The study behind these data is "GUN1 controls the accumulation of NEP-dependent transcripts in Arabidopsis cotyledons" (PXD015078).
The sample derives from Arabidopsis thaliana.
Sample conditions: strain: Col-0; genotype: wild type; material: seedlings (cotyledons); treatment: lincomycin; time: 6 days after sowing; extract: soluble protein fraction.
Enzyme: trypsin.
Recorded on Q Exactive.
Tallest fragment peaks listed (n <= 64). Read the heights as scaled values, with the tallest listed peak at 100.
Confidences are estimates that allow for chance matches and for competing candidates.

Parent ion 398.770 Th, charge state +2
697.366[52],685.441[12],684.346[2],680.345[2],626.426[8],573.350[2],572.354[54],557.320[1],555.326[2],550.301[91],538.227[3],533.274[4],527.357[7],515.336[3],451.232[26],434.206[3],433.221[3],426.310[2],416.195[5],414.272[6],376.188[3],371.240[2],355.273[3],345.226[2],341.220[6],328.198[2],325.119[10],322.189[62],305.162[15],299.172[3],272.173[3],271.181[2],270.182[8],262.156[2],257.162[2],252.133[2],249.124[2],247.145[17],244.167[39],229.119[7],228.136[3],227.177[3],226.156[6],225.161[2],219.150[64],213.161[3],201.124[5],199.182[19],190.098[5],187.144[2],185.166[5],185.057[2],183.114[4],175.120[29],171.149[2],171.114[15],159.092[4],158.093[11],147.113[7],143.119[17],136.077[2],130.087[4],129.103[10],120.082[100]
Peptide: VAVIGIPK, good
PTMs: none; Calculated mass: 795.5218 Da; Bond coverage: 5 of 7; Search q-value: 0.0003; Order not shown by the fragments: V1-A2, G5-I6
What each peak is: 244.167 y2 | 143.119 a2 | 171.114 b2 | 129.103 y1-H2O | 270.182 b3 | 626.426 y6 | 527.357 y5 | 147.113 y1 | 414.272 y4 | 226.156 y2-H2O | 130.087 y1-NH3